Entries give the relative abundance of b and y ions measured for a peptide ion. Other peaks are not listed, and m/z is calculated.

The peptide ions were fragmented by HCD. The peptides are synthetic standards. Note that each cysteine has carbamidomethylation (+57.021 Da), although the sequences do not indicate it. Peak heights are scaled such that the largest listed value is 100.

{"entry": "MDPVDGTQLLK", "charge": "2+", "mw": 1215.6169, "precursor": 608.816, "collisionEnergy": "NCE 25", "m_z": [1085.584, 1070.519, 970.557, 957.435, 873.504, 844.351, 774.436, 716.292, 659.409, 615.244, 602.387, 558.223, 543.295, 501.340, 485.782, 443.196, 437.256, 373.281, 344.127, 260.197, 247.075, 147.113], "abundance": [3, 1, 15, 1, 4, 1, 14, 1, 4, 1, 1, 1, 5, 1, 100, 1, 1, 1, 2, 1, 7, 2], "annotation": ["y10", "b10", "y9", "b9", "y8", "b8", "y7", "b7", "y6", "b6", "y5", "b5", "y10++", "y4", "y9++", "b4", "y8++", "y3", "b3", "y2", "b2", "y1"]}

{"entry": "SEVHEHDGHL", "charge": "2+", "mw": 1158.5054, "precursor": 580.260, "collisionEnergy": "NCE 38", "m_z": [891.359, 844.370, 834.338, 578.268, 422.688, 326.182, 269.161, 217.082, 132.102], "abundance": [37, 28, 28, 39, 45, 24, 37, 100, 21], "annotation": ["b8", "y7", "b7", "y5", "y7++", "y3", "y2", "b2", "y1"]}

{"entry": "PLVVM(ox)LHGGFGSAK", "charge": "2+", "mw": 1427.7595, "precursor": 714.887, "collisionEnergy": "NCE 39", "m_z": [1119.562, 873.458, 760.374, 623.315, 566.293, 510.750, 509.272, 409.281, 380.690, 310.213, 305.182, 218.150, 211.144, 147.113], "abundance": [6, 14, 28, 42, 11, 4, 5, 5, 7, 33, 8, 19, 100, 69], "annotation": ["y11", "y9", "y8", "y7", "y6", "y10++", "y5", "b4", "y8++", "b3", "y3", "y2", "b2", "y1"]}

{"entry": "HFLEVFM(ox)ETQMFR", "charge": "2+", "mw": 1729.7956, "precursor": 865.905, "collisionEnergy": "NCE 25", "m_z": [1446.676, 1333.592, 1204.549, 1105.480, 958.412, 773.398, 626.330, 527.261, 525.242, 398.219, 285.135, 175.119], "abundance": [44, 18, 18, 46, 25, 21, 39, 30, 14, 24, 100, 5], "annotation": ["y11", "y10", "y9", "y8", "y7", "b6", "b5", "b4", "b8++", "b3", "b2", "y1"]}

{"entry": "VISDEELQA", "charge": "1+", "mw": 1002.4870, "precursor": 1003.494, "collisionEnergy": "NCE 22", "m_z": [914.447, 904.426, 791.342, 786.388, 704.310, 673.304, 589.283, 544.261, 460.240, 415.219, 331.198, 300.192, 218.114, 213.160], "abundance": [100, 1, 15, 99, 4, 96, 3, 11, 5, 2, 6, 1, 5, 1], "annotation": ["b8", "y8", "y7", "b7", "y6", "b6", "y5", "b5", "y4", "b4", "y3", "b3", "y2", "b2"]}

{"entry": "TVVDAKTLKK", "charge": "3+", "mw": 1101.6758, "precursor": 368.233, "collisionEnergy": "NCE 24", "m_z": [803.499, 688.472, 617.434, 501.321, 489.340, 451.787, 415.219, 402.253, 344.739, 309.221, 275.208, 245.173, 201.123, 147.113], "abundance": [7, 6, 2, 15, 6, 100, 2, 11, 21, 1, 2, 3, 18, 8], "annotation": ["y7", "y6", "y5", "y9++", "y4", "y8++", "b4", "y7++", "y6++", "y5++", "y2", "y4++", "b2", "y1"]}

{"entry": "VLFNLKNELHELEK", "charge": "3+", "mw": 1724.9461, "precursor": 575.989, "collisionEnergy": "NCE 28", "m_z": [1139.605, 1011.511, 958.536, 813.946, 790.428, 768.425, 757.404, 683.870, 669.364, 655.341, 626.848, 570.306, 518.282, 506.259, 389.239, 384.716, 328.174, 276.155, 213.160, 147.113], "abundance": [4, 7, 3, 25, 8, 3, 100, 21, 5, 9, 7, 27, 8, 2, 3, 6, 4, 4, 31, 13], "annotation": ["y9", "y8", "b8", "y13++", "b13++", "y6", "y12++", "y11++", "b11++", "y5", "y10++", "y9++", "y4", "y8++", "y3", "y6++", "y5++", "y2", "b2", "y1"]}